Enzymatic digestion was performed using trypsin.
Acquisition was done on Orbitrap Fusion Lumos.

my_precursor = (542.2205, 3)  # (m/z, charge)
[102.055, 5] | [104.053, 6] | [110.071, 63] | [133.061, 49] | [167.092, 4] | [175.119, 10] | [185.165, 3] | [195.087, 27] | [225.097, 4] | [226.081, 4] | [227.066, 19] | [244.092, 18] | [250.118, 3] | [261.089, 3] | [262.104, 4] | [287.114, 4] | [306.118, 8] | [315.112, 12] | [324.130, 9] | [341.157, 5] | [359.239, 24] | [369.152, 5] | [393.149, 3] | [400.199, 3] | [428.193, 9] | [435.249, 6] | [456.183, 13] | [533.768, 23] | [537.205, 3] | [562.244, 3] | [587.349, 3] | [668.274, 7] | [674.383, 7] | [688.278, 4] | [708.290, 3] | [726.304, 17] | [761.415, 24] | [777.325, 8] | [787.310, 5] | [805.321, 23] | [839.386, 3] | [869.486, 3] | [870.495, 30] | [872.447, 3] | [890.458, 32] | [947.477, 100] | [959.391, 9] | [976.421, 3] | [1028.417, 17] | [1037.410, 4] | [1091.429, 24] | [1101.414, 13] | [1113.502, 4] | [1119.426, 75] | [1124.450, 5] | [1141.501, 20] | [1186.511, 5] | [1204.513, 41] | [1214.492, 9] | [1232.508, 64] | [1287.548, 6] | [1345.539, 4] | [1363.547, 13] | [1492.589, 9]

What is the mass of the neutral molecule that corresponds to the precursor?
The calculation (m/z − 1.00728) × 3 returns 1623.640 Da.

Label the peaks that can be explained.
{"102.055": "imm. E", "104.053": "imm. M", "110.071": "imm. H", "133.061": "y1", "225.097": "internal SH", "244.092": "y2-H2O", "261.089": "internal ME", "262.104": "y2", "315.112": "internal PGC[Carbamidomethyl]", "341.157": "a4", "369.152": "b4", "428.193": "internal PGC[Carbamidomethyl]L", "456.183": "b5", "688.278": "y12-H2O^2", "777.325": "a8", "787.310": "b8-H2O", "805.321": "b8", "959.391": "b10", "1091.429": "a11", "1101.414": "b11-H2O", "1119.426": "b11", "1204.513": "a12", "1214.492": "b12-H2O", "1232.508": "b12", "1345.539": "b13-H2O", "1363.547": "b13", "1492.589": "b14"}

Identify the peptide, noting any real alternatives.
GSSHSPDHPGC[Carbamidomethyl]LMEN (very high)

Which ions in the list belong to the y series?
y1 and y2.

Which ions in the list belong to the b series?
b4, b5, b8, b10, b11, b12, b13 and b14.

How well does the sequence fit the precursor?
Theoretical m/z 542.2208; mass error -0.6 ppm.

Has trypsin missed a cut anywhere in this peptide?
The peptide contains none.